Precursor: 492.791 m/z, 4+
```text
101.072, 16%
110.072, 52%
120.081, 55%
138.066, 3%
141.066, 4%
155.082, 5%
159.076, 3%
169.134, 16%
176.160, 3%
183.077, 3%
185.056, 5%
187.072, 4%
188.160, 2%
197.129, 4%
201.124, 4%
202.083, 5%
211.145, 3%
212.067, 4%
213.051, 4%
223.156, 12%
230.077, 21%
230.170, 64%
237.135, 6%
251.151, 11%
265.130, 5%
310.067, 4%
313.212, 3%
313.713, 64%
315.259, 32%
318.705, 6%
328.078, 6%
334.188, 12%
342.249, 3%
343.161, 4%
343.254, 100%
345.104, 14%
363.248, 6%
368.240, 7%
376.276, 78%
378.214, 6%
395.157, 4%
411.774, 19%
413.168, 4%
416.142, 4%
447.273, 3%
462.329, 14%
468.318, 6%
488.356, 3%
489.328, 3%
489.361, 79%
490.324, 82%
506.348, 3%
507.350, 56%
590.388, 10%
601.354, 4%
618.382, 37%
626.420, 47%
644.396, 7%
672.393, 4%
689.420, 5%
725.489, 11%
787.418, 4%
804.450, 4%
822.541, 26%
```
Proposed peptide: [TMT6plex]-LFQADNDLPVHLK[TMT6plex] 99%
Elemental formula: C85[13C]8H148N20[15N]2O24 | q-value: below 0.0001 | Species: Mus musculus | Precursor neutral mass: 1967.135 Da | Order not shown by the fragments: N6-D7
Peaks accounted for: {"376.276": "y1", "489.361": "y2", "626.420": "y3", "313.713": "y3^2", "725.489": "y4", "363.248": "y4^2", "822.541": "y5", "411.774": "y5^2", "468.318": "y6^2", "343.254": "b1", "490.324": "b2", "618.382": "b3", "689.420": "b4", "804.450": "b5", "601.354": "b3-NH3", "672.393": "b4-NH3", "787.418": "b5-NH3", "315.259": "a1", "462.329": "a2", "590.388": "a3", "159.076": "internal AD-CO", "169.134": "internal PV-CO", "187.072": "internal AD", "197.129": "internal PV", "202.083": "internal DN-CO", "211.145": "internal LP", "223.156": "internal HL-CO", "230.077": "internal DN", "237.135": "internal VH", "251.151": "internal HL", "334.188": "internal PVH", "343.161": "internal NDL", "345.104": "internal DND", "416.142": "internal ADND", "447.273": "internal LPVH", "101.072": "Q immonium", "110.072": "H immonium", "120.081": "F immonium", "230.170": "cleaved tag"}

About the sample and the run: Origin (species): Mus musculus. Gastrocnemius or tibialis anterior lysed in SDC, trypsin digested, TMT 10-plex labeled, high-pH fractionated into 12 fractions; nanoLC (EASY-nLC 1000, C18, 90 min gradient) on Q Exactive HF, HCD. The sample: material: skeletal muscle. Proteins were proteolysed with trypsin. Which instrument? Q Exactive HF.